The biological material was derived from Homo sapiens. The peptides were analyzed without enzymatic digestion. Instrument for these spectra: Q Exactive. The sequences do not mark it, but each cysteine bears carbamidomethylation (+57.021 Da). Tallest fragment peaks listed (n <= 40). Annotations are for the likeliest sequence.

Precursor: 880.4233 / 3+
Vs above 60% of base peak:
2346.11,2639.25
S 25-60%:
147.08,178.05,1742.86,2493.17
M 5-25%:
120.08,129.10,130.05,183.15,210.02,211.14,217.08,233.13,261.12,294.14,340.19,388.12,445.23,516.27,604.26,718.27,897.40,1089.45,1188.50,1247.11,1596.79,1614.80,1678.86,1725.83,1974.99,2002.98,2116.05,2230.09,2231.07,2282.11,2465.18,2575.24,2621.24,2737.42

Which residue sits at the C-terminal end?
Glutamine, written Q.

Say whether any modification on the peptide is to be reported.
Yes. What should be reported: cyclisation to pyroglutamate on the N-terminus and oxidation on M3.

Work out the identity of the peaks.
147.08 [y1+], 294.14 [y2+], 897.40 [y7+], 388.12 [b3+], 718.27 [b6+], 1089.45 [b9+], 1188.50 [b10+], 1614.80 [b14+], 1742.86 [b15+], 2002.98 [b17+], 2116.05 [b18+], 2231.07 [b19+], 2346.11 [b20+], 2493.17 [b21+], 1247.11 [b21++], 130.05 [y1-NH3+], 1596.79 [b14-H2O+], 1678.86 [b15-CH4SO+], 1725.83 [b15-NH3+], 2282.11 [b20-CH4SO+], 1974.99 [a17+], 2465.18 [a21+], 2639.25 [p+], 233.13 [internal PY-CO], 261.12 [internal PY], 604.26 [internal PYLDD], 120.08 [imm F]

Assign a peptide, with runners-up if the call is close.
{"(-17.03)-QEM(+15.99)SKDLEEVKAKVQPYLDDFQ": 0.99}

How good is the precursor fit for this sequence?
Expected m/z 880.4230; deviation +0.3 ppm.

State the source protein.
Apolipoprotein A-I (APOA1, P02647), residues 108 to 129.